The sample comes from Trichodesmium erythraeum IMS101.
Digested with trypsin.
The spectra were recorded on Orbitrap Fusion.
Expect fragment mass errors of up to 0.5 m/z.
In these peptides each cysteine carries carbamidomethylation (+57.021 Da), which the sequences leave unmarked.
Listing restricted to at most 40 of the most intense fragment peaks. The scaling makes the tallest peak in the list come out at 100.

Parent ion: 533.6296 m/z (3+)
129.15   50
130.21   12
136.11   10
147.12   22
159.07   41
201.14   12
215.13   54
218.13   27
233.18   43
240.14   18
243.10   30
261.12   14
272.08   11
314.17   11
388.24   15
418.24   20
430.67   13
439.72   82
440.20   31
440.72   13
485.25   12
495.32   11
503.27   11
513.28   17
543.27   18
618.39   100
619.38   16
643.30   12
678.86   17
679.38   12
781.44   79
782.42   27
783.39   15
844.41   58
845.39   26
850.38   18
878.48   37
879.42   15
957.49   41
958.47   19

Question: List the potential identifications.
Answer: LEAAEKLGGNLDAVAK, probability 99%

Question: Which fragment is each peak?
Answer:
129.15: y1-H2O
147.12: y1
159.07: y3++
201.14: y2-NH3
215.13: a2
218.13: y2
243.10: b2
314.17: b3
388.24: y4
485.25: y5-H2O
503.27: y5
543.27: y11++
643.30: y13++
678.86: y14++
844.41: y9
845.39: y9 M+1
957.49: y10
958.47: y10 M+1